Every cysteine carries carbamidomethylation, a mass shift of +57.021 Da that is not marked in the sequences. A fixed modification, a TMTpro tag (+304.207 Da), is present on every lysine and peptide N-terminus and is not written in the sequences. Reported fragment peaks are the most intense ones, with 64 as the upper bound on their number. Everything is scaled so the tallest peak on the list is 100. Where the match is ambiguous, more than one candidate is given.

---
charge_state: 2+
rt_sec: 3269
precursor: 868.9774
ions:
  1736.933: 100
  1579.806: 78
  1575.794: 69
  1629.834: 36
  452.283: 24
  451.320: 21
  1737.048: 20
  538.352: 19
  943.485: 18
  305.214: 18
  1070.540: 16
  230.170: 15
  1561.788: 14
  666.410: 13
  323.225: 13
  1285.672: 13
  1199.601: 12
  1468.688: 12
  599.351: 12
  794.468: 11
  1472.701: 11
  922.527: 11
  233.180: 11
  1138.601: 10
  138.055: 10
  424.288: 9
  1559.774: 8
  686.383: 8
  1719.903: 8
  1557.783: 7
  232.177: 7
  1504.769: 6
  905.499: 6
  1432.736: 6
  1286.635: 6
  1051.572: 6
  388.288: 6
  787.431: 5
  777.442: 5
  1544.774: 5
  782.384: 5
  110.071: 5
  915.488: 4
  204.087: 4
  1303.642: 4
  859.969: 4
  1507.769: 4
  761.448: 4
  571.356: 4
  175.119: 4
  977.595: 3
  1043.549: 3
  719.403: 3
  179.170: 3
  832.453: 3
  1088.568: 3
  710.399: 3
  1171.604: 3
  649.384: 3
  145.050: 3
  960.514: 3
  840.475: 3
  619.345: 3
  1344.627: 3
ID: FFSEQQQSK (99%)
Mods: only the fixed ones | Bond coverage: 8 of 8 | Source protein: Proline-rich coiled-coil 2C (Prrc2c, A0ABK0LXS5) | Protein's organism: Rattus norvegicus | Observed mass: 1735.940 Da | Order taken from the database: none
Explained peaks:
452.28 → b1
451.32 → y1
538.35 → y2
943.49 → b5
305.21 → cleaved tag
666.41 → y3
1285.67 → y8
1199.60 → b7
599.35 → b2
794.47 → y4
922.53 → y5
1138.60 → y7
424.29 → a1
686.38 → b3
905.50 → y5-NH3
1286.64 → b8
1051.57 → y6
777.44 → y4-NH3
915.49 → a5
859.97 → precursor-H2O^2
571.36 → a2
1171.60 → a7
649.38 → y3-NH3

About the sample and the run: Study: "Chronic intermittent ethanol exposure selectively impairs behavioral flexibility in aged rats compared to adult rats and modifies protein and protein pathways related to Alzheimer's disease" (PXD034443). The material is from Rattus norvegicus. The digesting enzyme was trypsin. Source instrument: Q Exactive HF.